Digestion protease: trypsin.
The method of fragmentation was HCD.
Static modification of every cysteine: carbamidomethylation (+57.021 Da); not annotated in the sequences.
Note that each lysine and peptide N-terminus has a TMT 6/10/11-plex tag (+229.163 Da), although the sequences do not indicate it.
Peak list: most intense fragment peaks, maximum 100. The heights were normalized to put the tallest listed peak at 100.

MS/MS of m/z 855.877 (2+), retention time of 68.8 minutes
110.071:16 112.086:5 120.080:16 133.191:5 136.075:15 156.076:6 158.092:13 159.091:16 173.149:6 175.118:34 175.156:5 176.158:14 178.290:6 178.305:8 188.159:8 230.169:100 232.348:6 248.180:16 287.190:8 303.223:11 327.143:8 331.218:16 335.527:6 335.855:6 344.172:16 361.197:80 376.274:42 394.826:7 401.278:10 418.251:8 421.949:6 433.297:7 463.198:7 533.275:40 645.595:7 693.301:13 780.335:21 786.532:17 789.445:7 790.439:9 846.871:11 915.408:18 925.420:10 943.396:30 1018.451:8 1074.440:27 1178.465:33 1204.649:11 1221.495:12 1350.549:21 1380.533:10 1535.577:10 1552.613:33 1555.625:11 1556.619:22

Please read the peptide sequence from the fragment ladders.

Since the precursor at m/z 855.877 has charge 2+, its neutral mass is 1709.739 Da.

y ions: C-terminus first, starting mass water plus a proton (19.018):
y1 175.118: +156.100 = R
y2 361.197: +186.079 = W
y? 1018.451: +657.254 = a stretch that the mass alone does not identify
y? 1178.465: +160.014 = C(+57.02)
y? 1380.533: +202.068 = possibly A + M, or D + S
Subtracting the last y ion from MH+: 330.21 = T with the terminal +229.16

b series, N-terminal end first, starting from the mass of a proton (1.007):
b1 331.218: +330.211 = T with the terminal +229.16
b2 418.251: +87.033 = S
b3 533.275: +115.024 = D
b4 693.301: +160.026 = C(+57.02)
b5 780.335: +87.034 = S
b6 943.396: +163.061 = Y
b7 1074.440: +131.044 = M
b8 1221.495: +147.055 = F
b9 1350.549: +129.054 = E
Subtract the last b ion from the whole peptide (MH+, less water): 342.19 = possibly R + W

TSDCSYMFEWR, calculated mass 1709.738 Da, is the peptide that was matched.

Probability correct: 99%
Fragment matches: y(1) (175.118); y(2) (361.197); y(7) (1018.451); y(8) (1178.465); y(10) (1380.533); b(1) (331.218); b(2) (418.251); b(3) (533.275); b(4) (693.301); b(5) (780.335); b(6) (943.396); b(7) (1074.440); b(8) (1221.495); b(9) (1350.549); y(1)-17 (158.092); y(2)-17 (344.172); a(1) (303.223); a(6) (915.408); precursor-18^2 (846.871); FEW internal (463.198); immonium R-17 (112.086); immonium F (120.080); immonium Y (136.075); immonium W (159.091); whole tag (230.169)